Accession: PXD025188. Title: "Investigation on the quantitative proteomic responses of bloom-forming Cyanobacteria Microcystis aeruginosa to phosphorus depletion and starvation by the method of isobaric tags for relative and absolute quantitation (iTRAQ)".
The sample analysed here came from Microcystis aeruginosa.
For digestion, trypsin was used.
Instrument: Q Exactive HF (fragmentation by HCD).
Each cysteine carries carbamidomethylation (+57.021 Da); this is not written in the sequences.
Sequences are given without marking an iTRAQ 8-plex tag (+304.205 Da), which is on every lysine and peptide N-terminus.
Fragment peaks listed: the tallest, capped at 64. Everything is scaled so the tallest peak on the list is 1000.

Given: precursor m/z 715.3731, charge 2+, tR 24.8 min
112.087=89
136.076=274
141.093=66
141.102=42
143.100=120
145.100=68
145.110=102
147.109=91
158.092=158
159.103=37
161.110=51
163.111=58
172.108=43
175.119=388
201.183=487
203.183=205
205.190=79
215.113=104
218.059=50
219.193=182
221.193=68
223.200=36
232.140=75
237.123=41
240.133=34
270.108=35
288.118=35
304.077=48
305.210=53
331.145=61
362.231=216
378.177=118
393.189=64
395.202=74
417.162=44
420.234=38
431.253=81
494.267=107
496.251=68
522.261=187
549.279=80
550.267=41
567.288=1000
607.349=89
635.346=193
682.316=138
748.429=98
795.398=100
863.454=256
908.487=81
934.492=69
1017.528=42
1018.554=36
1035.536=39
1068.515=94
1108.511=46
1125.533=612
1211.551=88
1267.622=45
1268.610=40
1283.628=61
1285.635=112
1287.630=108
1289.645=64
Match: GCLIDATYGR
Certainty: 99%
Not ruled out: -
Molecular formula: C54[13C]7H100N17[15N]O19S
Share of listed intensity explained: 56%
Backbone bonds with an ion: 9 of 9
Precursor neutral mass: 1428.732 Da
Order not shown by the fragments: none
Marked peaks: y1+ = 175.12 | y2+ = 232.14 | y3+ = 395.20 | y4+ = 496.25 | y5+ = 567.29 | y6+ = 682.32 | y7+ = 795.40 | y8+ = 908.49 | y9+ = 1068.52 | b1+ = 362.23 | b2+ = 522.26 | b3+ = 635.35 | b4+ = 748.43 | b5+ = 863.45 | b6+ = 934.49 | b7+ = 1035.54 | y1-NH3+ = 158.09 | y2-NH3+ = 215.11 | y3-NH3+ = 378.18 | y5-H2O+ = 549.28 | y5-NH3+ = 550.27 | b7-H2O+ = 1017.53 | a2+ = 494.27 | a3+ = 607.35 | int(DAT-H2O) = 270.11 | int(DAT) = 288.12 | R-NH3 immonium = 112.09 | Y immonium = 136.08 | tag ion = 305.21